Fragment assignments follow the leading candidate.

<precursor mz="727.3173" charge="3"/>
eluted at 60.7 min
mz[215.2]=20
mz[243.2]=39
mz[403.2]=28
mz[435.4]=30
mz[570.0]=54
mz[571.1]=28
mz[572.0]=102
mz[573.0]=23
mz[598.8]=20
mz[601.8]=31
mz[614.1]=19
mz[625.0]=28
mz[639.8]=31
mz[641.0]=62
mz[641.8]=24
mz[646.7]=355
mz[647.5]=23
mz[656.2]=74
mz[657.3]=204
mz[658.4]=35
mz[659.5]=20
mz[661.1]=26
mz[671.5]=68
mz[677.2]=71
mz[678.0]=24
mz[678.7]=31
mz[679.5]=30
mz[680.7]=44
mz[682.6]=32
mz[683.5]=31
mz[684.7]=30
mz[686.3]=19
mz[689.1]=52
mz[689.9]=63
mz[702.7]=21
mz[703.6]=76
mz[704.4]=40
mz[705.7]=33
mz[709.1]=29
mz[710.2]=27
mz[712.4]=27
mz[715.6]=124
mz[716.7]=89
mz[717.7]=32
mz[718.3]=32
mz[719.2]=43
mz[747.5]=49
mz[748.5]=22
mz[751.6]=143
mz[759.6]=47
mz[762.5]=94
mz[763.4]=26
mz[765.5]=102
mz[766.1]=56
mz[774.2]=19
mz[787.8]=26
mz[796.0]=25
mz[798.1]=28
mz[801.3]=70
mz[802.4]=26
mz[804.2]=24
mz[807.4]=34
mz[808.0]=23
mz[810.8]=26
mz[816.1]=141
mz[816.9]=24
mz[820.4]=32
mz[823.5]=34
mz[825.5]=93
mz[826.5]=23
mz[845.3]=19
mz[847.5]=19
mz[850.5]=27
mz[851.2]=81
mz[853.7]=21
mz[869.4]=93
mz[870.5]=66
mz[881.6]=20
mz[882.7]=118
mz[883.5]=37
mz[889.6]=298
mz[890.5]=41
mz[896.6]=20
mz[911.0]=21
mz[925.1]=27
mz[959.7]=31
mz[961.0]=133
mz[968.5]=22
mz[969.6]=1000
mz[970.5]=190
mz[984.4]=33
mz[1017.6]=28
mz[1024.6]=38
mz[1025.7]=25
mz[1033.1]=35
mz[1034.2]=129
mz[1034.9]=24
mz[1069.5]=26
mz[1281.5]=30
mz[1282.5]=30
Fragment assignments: 243.2 b2 | 403.2 b3 | 646.7 y16³⁺ | 657.3 y6 | 658.4 y6 M+1 | 671.5 y12²⁺ | 751.6 y13²⁺ | 762.5 b12²⁺ | 816.1 y14²⁺ | 869.4 y8 | 870.5 y8 M+1 | 889.6 y15²⁺ | 969.6 y16²⁺ | 984.4 y9 | 1034.2 y17²⁺
Leading candidate: IEC[+57.0215]FEC[+57.0215]NSRDPDPNIADK
Est. probability: 0.99
PTMs: carbamidomethylation on C3 and carbamidomethylation on C6
Molecular formula: C89H138N26O34S2
Residues whose order the peaks leave open: N7-R9, P11-D12, P13-K18

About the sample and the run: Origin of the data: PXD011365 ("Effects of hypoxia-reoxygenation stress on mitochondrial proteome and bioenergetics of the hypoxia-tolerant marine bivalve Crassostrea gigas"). The biological material was derived from Magallana gigas. Sample conditions: material: gill mitochondria; extract: phosphoprotein-enriched mitochondrial proteins. The digestion used trypsin. Note that fragmentation was by CID. MS2 resolution: low (0.5 m/z tolerance).